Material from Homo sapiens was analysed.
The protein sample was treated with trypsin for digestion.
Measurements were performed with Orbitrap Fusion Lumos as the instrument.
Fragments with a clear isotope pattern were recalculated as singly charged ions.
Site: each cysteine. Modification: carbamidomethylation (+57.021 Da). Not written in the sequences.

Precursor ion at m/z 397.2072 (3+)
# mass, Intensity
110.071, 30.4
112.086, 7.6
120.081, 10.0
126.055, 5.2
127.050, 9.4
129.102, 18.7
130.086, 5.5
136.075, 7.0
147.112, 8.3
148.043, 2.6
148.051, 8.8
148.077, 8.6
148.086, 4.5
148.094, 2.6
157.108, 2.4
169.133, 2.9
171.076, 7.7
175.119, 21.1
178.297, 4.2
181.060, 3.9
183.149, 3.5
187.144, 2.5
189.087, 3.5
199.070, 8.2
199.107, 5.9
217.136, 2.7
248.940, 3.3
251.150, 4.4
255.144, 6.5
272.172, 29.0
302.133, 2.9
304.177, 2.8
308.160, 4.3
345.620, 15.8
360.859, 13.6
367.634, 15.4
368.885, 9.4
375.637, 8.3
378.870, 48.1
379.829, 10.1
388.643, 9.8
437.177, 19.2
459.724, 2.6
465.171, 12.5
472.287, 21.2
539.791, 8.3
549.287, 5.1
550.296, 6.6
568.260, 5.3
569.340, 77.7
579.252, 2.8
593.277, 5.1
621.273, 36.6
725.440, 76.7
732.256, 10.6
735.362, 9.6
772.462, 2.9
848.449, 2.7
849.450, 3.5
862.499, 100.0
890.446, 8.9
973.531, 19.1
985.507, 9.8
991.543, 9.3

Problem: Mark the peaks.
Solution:
175.119 → y1 +R
272.172 → y2 +P
472.287 → y4 +SL
569.340 → y5 +P
725.440 → y6 +R
862.499 → y7 +H
991.543 → y8 +E
539.791 → y9^2 +S
199.070 → b2 +[Gln->pyro-Glu]-QS
465.171 → b4 +EH
621.273 → b5 +R
459.724 → b8^2 +PSL
157.108 → y1-18
255.144 → y2-17
973.531 → y8-18
181.060 → b2-18
302.133 → b5-18^2
171.076 → a2
437.177 → a4
593.277 → a5
110.071 → immonium H
112.086 → immonium R-17

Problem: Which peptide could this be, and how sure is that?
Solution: [Gln->pyro-Glu]-QSEHRPSLPR 99%

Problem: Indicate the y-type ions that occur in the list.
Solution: y1, y2, y4, y5, y6, y7, y8 and y9.

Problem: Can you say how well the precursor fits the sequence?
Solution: The m/z should be 397.2073 in theory, so the error is -0.2 ppm.